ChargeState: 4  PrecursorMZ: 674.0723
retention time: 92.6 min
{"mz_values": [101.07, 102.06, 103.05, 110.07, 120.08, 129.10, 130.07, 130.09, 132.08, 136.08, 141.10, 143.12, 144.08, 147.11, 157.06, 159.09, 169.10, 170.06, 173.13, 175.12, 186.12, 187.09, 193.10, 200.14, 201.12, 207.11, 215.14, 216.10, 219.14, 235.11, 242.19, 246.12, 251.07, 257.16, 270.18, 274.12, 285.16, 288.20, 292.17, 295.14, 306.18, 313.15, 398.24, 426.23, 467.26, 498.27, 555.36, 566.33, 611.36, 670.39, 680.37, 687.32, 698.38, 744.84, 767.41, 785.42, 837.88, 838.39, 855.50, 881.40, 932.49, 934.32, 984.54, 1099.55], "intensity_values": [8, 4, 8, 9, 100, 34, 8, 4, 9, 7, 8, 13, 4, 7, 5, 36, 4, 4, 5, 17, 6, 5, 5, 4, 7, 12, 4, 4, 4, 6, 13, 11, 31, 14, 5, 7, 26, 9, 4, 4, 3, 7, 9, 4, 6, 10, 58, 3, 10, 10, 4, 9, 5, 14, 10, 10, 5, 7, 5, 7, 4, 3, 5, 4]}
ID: [Carbamidomethyl]-KPSQLSSFSWDNC[Carbamidomethyl]DEGKDPAVIR
Reliability: 0.75
Neutral mass: 2692.260 Da
Matched peaks: Imm-Q at 101.07, Imm-E at 102.06, Imm-F at 120.08, int PA-28 at 141.10, Imm-W at 159.09, int PA at 169.10, int LS-28 at 173.13, y_1 at 175.12, b_1 at 186.12, int LS at 201.12, int SF-28 at 207.11, int SQ at 216.10, int SF at 235.11, int SW-28 at 246.12, int SW at 274.12, y_2 at 288.20, int PSQ-18 at 295.14, b_5(2+) at 306.18, int PSQ at 313.15, int PSQL at 426.23, b_4 at 498.27, y_5 at 555.36, b_5 at 611.36, y_6 at 670.39, b_6-18 at 680.37, y_12(2+) at 687.32, b_6 at 698.38, y_13(2+) at 744.84, b_7-18 at 767.41, b_7 at 785.42, y_14(2+) at 837.88, y_8 at 855.50, y_15(2+) at 881.40, b_8 at 932.49, y_9 at 984.54

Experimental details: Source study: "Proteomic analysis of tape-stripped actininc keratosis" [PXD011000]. Origin (species): Homo sapiens. Sample details: material: skin stratum corneum (tape strip); clinical group: actinic keratosis lesion. The peptides come from proteins digested with trypsin. Setup: Q Exactive, HCD.